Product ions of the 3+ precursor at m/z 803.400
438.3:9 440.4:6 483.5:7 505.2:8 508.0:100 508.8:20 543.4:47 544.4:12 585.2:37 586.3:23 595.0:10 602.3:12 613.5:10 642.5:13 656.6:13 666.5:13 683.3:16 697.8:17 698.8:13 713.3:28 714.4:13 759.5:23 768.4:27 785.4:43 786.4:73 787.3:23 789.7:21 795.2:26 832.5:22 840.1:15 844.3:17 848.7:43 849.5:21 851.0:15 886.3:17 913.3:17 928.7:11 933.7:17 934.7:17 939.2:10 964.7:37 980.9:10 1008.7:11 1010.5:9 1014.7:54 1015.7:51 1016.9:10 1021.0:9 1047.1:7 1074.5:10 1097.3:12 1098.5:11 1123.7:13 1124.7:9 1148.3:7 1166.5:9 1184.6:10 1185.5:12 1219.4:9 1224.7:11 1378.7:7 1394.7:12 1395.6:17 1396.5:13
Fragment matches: 543.4 is y5, 642.5 is y6 +V, 789.7 is y7 +F, 1014.7 is y10 +PGA, 508.0 is y10++, 1224.7 is y12 +PI, 656.6 is y13++ +S, 848.7 is y17++, 438.3 is b4, 585.2 is b5 +F, 713.3 is b6 +Q, 1184.6 is b11, 1394.7 is b13 +PI, 697.8 is b13++, 933.7 is b18++, 1010.5 is b20++ +PG, 544.4 is y5 isotope, 714.4 is b6 isotope
Peptide: (pyro)-QPDNFQPSEASPIPGAFVPGLTR - 90%
PTMs: cyclisation to pyroglutamate on the N-terminus
Bonds covered: 10 of 22
Measured neutral mass: 2407.178 Da
Order taken from the database: Q1-N4, P7-A10, P12-I13, P14-A16, P19-G20, L21-R23

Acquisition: The sample was obtained from Arabidopsis thaliana. Proteolysis: trypsin. Spectra were acquired on LTQ Orbitrap Velos. Expect fragment mass errors of up to 0.5 m/z.